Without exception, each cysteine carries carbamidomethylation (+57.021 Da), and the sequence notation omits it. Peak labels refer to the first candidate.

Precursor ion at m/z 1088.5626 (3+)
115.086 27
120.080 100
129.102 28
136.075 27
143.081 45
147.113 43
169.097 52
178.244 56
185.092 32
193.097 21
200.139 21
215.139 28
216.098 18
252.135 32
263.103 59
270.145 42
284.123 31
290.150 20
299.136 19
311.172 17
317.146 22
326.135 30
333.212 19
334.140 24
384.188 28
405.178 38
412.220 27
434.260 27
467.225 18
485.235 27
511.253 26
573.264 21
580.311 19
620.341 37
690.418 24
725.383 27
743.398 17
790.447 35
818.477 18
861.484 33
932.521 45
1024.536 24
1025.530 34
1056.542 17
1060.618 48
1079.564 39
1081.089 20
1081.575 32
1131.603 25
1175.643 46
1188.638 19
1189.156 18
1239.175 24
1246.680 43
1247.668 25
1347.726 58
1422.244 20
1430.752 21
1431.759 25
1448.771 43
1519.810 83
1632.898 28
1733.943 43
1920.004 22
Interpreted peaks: 147.113 [y1+ +K], 333.212 [y3+ +SV], 434.260 [y4+ +T], 620.341 [y5+ +W], 790.447 [y7+ +GL], 861.484 [y8+ +A], 932.521 [y9+ +A], 1060.618 [y10+ +K], 1175.643 [y11+ +D], 1246.680 [y12+ +A], 1347.726 [y13+ +T], 1448.771 [y14+ +T], 1519.810 [y15+ +A], 1632.898 [y16+ +I], 1733.943 [y17+ +T], 1024.536 [y20++ +ENA], 1081.089 [y21++ +L], 1131.603 [y22++ +T], 143.081 [b2+ +AA], 290.150 [b3+ +F], 405.178 [b4+ +D], 573.264 [b6+ +PA], 129.102 [y1-H2O+], 1430.752 [y14-H2O+], 1431.759 [y14-NH3+], 115.086 [a2+], 169.097 [internal-PA], 200.139 [internal-KA], 215.139 [internal-TL], 216.098 [internal-TN], 252.135 [internal-PAT-H2O], 263.103 [internal-FD], 270.145 [internal-PAT], 284.123 [internal-DPA], 299.136 [internal-TNT-H2O], 317.146 [internal-TNT], 334.140 [internal-AFD], 384.188 [internal-PATN], 485.235 [internal-PATNT], 120.080 [imm F]
Sequences that fit:
- AAFDPATNTLTLENATIATTADKAAGLWTSVK, 99%
PTMs: none | Monoisotopic mass: 3262.6721 Da | Error: -1.9 ppm | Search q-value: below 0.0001

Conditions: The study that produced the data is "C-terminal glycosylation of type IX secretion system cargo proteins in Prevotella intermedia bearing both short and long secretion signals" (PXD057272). Derived from Prevotella intermedia ATCC 25611 = DSM 20706. Sample conditions: strain: ATCC 25611; medium: brain-heart infusion and tryptic soy broth with hemin, vitamin K and cysteine; time: 24 h growth. Proteins were cut into peptides with trypsin. Data were collected on Orbitrap Fusion Lumos.